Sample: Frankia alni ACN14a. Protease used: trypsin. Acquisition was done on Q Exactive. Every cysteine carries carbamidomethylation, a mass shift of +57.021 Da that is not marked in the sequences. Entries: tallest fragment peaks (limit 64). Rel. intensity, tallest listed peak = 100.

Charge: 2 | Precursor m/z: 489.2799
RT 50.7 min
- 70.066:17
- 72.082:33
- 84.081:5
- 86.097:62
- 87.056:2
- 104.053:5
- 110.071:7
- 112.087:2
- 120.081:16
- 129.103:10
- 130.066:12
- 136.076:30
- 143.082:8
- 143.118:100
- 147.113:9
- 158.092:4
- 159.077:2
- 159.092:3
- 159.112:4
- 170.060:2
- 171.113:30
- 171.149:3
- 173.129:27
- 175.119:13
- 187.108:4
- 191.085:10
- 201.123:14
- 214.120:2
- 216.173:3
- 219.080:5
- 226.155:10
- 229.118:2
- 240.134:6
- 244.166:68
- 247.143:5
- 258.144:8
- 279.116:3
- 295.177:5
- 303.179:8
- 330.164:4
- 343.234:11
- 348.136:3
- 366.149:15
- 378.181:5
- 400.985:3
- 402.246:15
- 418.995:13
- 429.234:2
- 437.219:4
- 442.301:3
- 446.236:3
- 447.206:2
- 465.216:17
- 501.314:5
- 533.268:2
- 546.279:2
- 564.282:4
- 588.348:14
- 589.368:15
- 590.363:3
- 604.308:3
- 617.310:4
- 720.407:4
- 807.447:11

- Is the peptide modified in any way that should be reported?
  Negative.

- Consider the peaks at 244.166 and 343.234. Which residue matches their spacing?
  A difference of 99.068 is observed; it matches valine (V), residue mass 99.068.

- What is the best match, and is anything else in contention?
  GLSMFVVPK
Posterior probability: 99%

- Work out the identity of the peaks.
  70.07 P immonium
72.08 V immonium
84.08 K-NH3 immonium
86.10 L/I immonium
104.05 M immonium
120.08 F immonium
129.10 y1-H2O+
143.12 a2+
147.11 y1+
171.11 b2+
173.13 internal LS-CO
191.09 internal SM-CO
201.12 internal LS
219.08 internal SM
226.16 y2-H2O+
240.13 b3-H2O+
244.17 y2+
247.14 internal FV
258.14 b3+
279.12 internal MF
343.23 y3+
348.14 internal SMF-H2O
366.15 internal SMF
378.18 internal MFV
442.30 y4+
465.22 internal SMFV
589.37 y5+
617.31 b6-H2O+
720.41 y6+
807.45 y7+

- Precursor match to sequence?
  By calculation the m/z is 489.2781, which means an error of +3.8 ppm.